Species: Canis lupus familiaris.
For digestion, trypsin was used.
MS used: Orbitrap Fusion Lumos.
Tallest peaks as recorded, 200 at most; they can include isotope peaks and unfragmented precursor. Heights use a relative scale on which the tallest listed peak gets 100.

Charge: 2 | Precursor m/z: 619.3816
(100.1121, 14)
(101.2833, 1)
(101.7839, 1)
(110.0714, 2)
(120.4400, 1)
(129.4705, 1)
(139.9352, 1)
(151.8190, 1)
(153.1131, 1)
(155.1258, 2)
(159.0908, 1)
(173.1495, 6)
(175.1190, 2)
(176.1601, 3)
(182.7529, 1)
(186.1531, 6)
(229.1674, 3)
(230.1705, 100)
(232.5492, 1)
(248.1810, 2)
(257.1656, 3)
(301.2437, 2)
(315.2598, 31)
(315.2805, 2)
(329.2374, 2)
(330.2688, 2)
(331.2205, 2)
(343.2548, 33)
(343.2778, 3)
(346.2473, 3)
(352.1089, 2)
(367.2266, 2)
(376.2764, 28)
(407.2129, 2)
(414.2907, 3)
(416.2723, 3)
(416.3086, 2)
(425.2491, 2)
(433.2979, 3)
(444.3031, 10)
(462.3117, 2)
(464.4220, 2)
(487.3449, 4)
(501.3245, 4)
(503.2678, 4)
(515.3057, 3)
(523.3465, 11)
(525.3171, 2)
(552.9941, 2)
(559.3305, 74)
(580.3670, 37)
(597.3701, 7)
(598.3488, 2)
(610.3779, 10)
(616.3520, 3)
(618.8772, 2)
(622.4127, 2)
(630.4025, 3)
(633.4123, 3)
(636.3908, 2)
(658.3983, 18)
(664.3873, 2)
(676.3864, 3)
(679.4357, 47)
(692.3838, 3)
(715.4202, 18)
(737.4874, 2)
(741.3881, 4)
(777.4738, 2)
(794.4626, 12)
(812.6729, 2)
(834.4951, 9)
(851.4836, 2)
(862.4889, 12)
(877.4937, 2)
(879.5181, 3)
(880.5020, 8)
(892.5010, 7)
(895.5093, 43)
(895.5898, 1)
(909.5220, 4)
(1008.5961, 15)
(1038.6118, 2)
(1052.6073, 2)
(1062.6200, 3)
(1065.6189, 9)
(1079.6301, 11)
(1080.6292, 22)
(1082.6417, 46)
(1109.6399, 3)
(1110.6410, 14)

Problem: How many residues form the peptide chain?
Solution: The peptide has 7 residues.

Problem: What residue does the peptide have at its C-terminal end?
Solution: Residue: lysine (K).

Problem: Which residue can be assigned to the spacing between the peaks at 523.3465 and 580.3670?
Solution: Gap 57.0205: glycine (G), residue mass 57.0215.

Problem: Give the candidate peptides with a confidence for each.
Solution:
1. (+229.16)-ITDVGFK(+229.16) - 99%

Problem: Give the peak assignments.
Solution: 376.2764 y1 | 523.3465 y2 | 580.3670 y3 | 679.4357 y4 | 794.4626 y5 | 895.5093 y6 | 343.2548 b1 | 444.3031 b2 | 559.3305 b3 | 658.3983 b4 | 715.4202 b5 | 862.4889 b6 | 877.4937 y6-H2O | 315.2598 a1 | 416.3086 a2 | 630.4025 a4 | 834.4951 a6 | 610.3779 prec-H2O++ | 230.1705 tag ion

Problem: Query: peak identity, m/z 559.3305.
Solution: You are looking at b3 at m/z 559.3305, which corresponds to the first 3 residues (ITD), charge 1+.

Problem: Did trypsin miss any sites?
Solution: No missed sites.

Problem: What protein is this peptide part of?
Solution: MOB kinase activator 2 (MOB2, A0A8I3RWY1), residues 82 to 88.